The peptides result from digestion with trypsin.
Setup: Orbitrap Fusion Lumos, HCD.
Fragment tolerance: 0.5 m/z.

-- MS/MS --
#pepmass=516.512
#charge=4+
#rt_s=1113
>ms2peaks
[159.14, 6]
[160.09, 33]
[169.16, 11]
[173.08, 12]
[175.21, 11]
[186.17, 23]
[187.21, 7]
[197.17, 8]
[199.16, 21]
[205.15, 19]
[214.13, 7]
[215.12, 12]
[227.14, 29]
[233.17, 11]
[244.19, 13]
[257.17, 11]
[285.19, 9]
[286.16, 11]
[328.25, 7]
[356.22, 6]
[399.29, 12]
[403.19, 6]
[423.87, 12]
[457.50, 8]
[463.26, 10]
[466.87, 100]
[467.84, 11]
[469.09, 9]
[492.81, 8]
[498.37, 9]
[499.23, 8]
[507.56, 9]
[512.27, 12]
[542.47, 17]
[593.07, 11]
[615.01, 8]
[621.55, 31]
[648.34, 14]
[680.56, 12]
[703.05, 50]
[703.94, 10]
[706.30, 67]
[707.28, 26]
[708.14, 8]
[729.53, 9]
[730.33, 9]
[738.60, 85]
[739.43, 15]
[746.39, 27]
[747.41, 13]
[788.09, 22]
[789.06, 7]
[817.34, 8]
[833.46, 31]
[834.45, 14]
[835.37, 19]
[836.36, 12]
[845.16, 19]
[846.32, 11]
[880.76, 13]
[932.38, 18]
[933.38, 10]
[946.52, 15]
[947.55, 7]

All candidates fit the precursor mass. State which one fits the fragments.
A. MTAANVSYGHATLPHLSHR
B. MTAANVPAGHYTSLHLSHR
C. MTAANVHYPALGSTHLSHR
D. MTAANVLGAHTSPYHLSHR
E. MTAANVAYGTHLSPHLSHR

E, namely MTAANVAYGTHLSPHLSHR. b and y ion matches: 12 for A, 10 for B, 10 for C, 11 for D and 18 for E.

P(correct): 99%
Ions assigned: 738.60: y13^2; 703.05: y12^2; 833.46: y7; 621.55: y11^2; 746.39: y6; 788.09: y14^2; 205.15: a2; 845.16: y15^2; 542.47: y9^2; 946.52: y8; 834.45: y7 isotope; 880.76: y16^2; 747.41: y6 isotope; 512.27: y4; 215.12: b2-18; 399.29: y3; 286.16: b3-18; 175.21: y1; 593.07: y10^2; 233.17: b2; 492.81: y13^3; 947.55: y8 isotope